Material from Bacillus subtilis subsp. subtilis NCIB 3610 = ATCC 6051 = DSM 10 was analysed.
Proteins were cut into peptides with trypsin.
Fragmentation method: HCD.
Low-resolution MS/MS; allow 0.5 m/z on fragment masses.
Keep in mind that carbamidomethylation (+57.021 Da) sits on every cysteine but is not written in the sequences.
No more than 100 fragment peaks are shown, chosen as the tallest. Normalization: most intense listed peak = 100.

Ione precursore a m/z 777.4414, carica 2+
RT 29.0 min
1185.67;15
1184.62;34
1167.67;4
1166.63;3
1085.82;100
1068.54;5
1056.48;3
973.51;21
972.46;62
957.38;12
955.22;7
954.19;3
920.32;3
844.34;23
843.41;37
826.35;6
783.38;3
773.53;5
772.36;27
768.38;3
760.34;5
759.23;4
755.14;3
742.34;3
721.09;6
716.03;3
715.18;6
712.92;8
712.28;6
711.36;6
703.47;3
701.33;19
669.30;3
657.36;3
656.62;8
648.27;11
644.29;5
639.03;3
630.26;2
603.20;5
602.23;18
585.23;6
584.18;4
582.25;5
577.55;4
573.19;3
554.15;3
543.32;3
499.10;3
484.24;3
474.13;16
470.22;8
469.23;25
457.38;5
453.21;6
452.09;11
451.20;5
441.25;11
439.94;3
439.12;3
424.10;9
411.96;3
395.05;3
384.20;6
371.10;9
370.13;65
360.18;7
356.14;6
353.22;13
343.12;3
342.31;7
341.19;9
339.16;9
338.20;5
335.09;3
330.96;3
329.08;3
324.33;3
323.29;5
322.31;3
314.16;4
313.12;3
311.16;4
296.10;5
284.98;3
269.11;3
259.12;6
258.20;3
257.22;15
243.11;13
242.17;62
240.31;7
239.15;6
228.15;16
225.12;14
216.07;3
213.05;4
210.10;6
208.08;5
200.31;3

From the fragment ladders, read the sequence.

Precursor at m/z 777.4414 and 2+, hence neutral mass 1552.868 Da.

Starting from water plus a proton (19.018), the y series reads from the C-terminus:
y 360.18: +341.16 = a stretch of undetermined residues
y 474.13: +113.95 = N
y 602.23: +128.10 = K/Q
y 701.33: +99.10 = V
y 772.36: +71.03 = A
y 843.41: +71.05 = A
y 972.46: +129.05 = E
y 1184.62: +212.16 = possibly D + P, or L/I + V
Mass difference, last y ion to MH+: 369.26 = a stretch of undetermined residues

With a proton (1.007) as the starting point, the b ladder from the N-terminus reads:
b2 242.17: +241.16 = possibly K/Q + L/I
b3 370.13: +127.96 = K/Q
b4 469.23: +99.10 = V
b5 582.25: +113.02 = L/I
b6 711.36: +129.11 = E

Putting the steps together: [241.16 Da](K/Q)VLEAAV(K/Q)N[341.16 Da]. This is not a full sequence. Read L as L or I.

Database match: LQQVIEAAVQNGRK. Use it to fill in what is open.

LQ weighs 241.143, for the gap of 241.16.
GRK weighs 341.218, for the gap of 341.16.
Whole peptide: calculated 1552.869 Da, measured 1552.868.

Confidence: near certain, 99%
Fragment assignments: b2-NH3 (225.12) | b2 (242.17) | b3-NH3 (353.22) | y3 (360.18) | b3 (370.13) | b3 13C (371.10) | a4 (441.25) | b4-H2O (451.20) | b4-NH3 (452.09) | b4 (469.23) | b4 13C (470.22) | y4 (474.13) | b5 (582.25) | y5-NH3 (585.23) | y5 (602.23) | y5 13C (603.20) | y6 (701.33) | b6 (711.36) | y7 (772.36) | y7 13C (773.53) | y8-NH3 (826.35) | y8 (843.41) | y8 13C (844.34) | y9 (972.46) | y9 13C (973.51) | y10-NH3 (1068.54) | y11 (1184.62) | y11 13C (1185.67)